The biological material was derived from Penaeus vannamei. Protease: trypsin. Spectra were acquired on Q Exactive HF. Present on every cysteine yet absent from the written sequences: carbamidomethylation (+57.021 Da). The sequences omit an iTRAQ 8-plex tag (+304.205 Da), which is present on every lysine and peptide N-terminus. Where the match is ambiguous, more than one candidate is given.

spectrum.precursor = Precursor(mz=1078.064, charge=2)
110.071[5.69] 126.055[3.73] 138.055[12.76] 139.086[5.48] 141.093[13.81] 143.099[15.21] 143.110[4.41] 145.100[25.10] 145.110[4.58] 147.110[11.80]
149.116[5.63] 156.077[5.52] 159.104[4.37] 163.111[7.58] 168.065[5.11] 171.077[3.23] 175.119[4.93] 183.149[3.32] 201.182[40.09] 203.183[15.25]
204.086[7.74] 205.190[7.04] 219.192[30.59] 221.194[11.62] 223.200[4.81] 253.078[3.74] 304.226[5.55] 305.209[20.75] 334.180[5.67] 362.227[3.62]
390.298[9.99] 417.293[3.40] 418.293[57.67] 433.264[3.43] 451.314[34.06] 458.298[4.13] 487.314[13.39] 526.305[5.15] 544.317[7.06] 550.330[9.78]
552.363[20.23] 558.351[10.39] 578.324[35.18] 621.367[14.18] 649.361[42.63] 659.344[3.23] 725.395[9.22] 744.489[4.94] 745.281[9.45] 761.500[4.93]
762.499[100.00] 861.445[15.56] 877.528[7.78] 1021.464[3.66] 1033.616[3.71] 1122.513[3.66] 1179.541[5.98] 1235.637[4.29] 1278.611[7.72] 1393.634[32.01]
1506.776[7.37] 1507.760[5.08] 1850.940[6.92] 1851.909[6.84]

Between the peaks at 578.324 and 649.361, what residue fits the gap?
With a residue mass of 71.037, alanine (A) matches the gap of 71.037.

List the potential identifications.
1) LCAPDCTGVDPLTK: confident, 99%

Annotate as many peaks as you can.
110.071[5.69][n/a] 126.055[3.73][n/a] 138.055[12.76][n/a] 139.086[5.48][n/a] 141.093[13.81][n/a] 143.099[15.21][n/a] 143.110[4.41][n/a] 145.100[25.10][n/a] 145.110[4.58][n/a] 147.110[11.80][n/a]
149.116[5.63][n/a] 156.077[5.52][n/a] 159.104[4.37][n/a] 163.111[7.58][n/a] 168.065[5.11][n/a] 171.077[3.23][n/a] 175.119[4.93][n/a] 183.149[3.32][n/a] 201.182[40.09][n/a] 203.183[15.25][n/a]
204.086[7.74][n/a] 205.190[7.04][n/a] 219.192[30.59][n/a] 221.194[11.62][n/a] 223.200[4.81][n/a] 253.078[3.74][n/a] 304.226[5.55][n/a] 305.209[20.75][cleaved tag] 334.180[5.67][n/a] 362.227[3.62][n/a]
390.298[9.99][a1] 417.293[3.40][n/a] 418.293[57.67][b1] 433.264[3.43][n/a] 451.314[34.06][y1] 458.298[4.13][n/a] 487.314[13.39][n/a] 526.305[5.15][n/a] 544.317[7.06][n/a] 550.330[9.78][a2]
552.363[20.23][y2] 558.351[10.39][n/a] 578.324[35.18][b2] 621.367[14.18][a3] 649.361[42.63][b3] 659.344[3.23][n/a] 725.395[9.22][n/a] 744.489[4.94][y4-H2O] 745.281[9.45][n/a] 761.500[4.93][n/a]
762.499[100.00][y4] 861.445[15.56][b5] 877.528[7.78][y5] 1021.464[3.66][b6] 1033.616[3.71][y7] 1122.513[3.66][b7] 1179.541[5.98][b8] 1235.637[4.29][n/a] 1278.611[7.72][b9] 1393.634[32.01][b10]
1506.776[7.37][y11] 1507.760[5.08][n/a] 1850.940[6.92][n/a] 1851.909[6.84][n/a]

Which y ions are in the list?
y1, y2, y4, y5, y7 and y11.